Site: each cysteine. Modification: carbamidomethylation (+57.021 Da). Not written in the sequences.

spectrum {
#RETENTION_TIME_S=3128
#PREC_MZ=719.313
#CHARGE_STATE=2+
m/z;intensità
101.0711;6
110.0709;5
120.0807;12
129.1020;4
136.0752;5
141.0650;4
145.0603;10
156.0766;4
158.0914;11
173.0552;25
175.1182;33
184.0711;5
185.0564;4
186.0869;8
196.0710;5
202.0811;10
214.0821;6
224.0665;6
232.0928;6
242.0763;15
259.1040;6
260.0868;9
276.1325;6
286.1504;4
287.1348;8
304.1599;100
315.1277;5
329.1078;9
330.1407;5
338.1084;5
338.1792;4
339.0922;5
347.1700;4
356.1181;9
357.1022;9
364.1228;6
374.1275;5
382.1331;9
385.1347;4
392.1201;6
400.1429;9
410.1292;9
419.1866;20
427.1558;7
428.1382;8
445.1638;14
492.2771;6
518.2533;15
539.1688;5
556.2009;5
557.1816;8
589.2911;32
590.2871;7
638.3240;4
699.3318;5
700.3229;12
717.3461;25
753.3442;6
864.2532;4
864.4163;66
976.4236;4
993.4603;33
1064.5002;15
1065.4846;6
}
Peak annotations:
* 175.12 = y1
* 304.16 = y2
* 419.19 = y3
* 518.25 = y4
* 589.29 = y5
* 717.35 = y6
* 864.42 = y7
* 993.46 = y8
* 1064.50 = y9
* 173.06 = b2
* 260.09 = b3
* 374.13 = b4
* 445.16 = b5
* 158.09 = y1-NH3
* 286.15 = y2-H2O
* 287.13 = y2-NH3
* 699.33 = y6-H2O
* 700.32 = y6-NH3
* 976.42 = y8-NH3
* 242.08 = b3-H2O
* 356.12 = b4-H2O
* 357.10 = b4-NH3
* 427.16 = b5-H2O
* 428.14 = b5-NH3
* 556.20 = b6-H2O
* 557.18 = b6-NH3
* 145.06 = a2
* 232.09 = a3
* 184.07 = SN-H2O internal
* 186.09 = NA internal
* 202.08 = SN internal
* 259.10 = GSN internal
* 276.13 = FQ internal
* 315.13 = NAE internal
* 330.14 = GSNA internal
* 347.17 = FQA internal
* 101.07 = imm Q
* 120.08 = imm F
Potential peptides:
1) DGSNAEFQAVDER	very strong, 99%
Matched intensity: 80%; Neutral mass: 1436.611 Da; Residues the ladder does not order: D1-G2

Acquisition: The peptides result from digestion with trypsin. Note that the data were acquired on Q Exactive with HCD fragmentation.